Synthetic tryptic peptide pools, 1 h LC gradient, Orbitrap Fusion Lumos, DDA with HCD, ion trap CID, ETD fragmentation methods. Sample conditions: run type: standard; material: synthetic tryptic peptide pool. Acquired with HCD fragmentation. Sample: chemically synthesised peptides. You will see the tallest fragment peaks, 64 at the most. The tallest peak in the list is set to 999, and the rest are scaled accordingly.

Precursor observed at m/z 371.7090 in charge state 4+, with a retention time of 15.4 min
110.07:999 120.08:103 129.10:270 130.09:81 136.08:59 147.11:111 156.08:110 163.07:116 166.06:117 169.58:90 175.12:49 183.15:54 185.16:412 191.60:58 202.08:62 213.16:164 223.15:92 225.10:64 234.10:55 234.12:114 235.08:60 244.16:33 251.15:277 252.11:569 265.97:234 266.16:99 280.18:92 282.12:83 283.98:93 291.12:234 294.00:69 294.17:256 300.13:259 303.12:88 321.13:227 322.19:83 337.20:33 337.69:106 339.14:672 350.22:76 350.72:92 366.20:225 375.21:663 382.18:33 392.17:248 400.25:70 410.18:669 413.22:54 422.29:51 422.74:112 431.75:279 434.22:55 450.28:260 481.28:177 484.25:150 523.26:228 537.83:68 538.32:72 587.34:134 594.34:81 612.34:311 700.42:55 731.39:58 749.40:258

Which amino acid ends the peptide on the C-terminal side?
Glycine (G)

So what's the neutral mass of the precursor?
1482.807 Da, from (m/z − 1.00728) × 4.

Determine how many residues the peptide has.
14 residues.

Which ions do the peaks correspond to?
163.07 -> y2+ | 300.13 -> y3+ | 413.22 -> y4+ | 484.25 -> y5+ | 612.34 -> y6+ | 749.40 -> y7+ | 375.21 -> y7++ | 431.75 -> y8++ | 481.28 -> y9++ | 537.83 -> y10++ | 252.11 -> b2+ | 339.14 -> b3+ | 410.18 -> b4+ | 523.26 -> b5+ | 282.12 -> y3-H2O+ | 594.34 -> y6-H2O+ | 731.39 -> y7-H2O+ | 366.20 -> y7-H2O++ | 422.74 -> y8-H2O++ | 234.10 -> b2-H2O+ | 235.08 -> b2-NH3+ | 321.13 -> b3-H2O+ | 392.17 -> b4-H2O+ | 382.18 -> a4+ | 185.16 -> int LV-CO | 202.08 -> int NS | 213.16 -> int LV | 223.15 -> int IH-CO | 225.10 -> int HS | 251.15 -> int IH | 266.16 -> int HK | 322.19 -> int AIH | 337.20 -> int HKA | 350.22 -> int VIH | 450.28 -> int IHKA | 110.07 -> imm(H) | 538.32 -> y10++ 13C

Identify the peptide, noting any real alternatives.
HNSALVIHKAIHSG (prob. 0.99)

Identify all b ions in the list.
b2, b3, b4 and b5.

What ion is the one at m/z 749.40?
Identity of m/z 749.40: y7+ - the last 7 residues (HKAIHSG), charge 1+.

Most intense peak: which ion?
At m/z 110.07 the ion is imm(H), which denotes the immonium ion of histidine.

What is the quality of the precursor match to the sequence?
The m/z should be 371.7087 in theory, so the error is +0.9 ppm.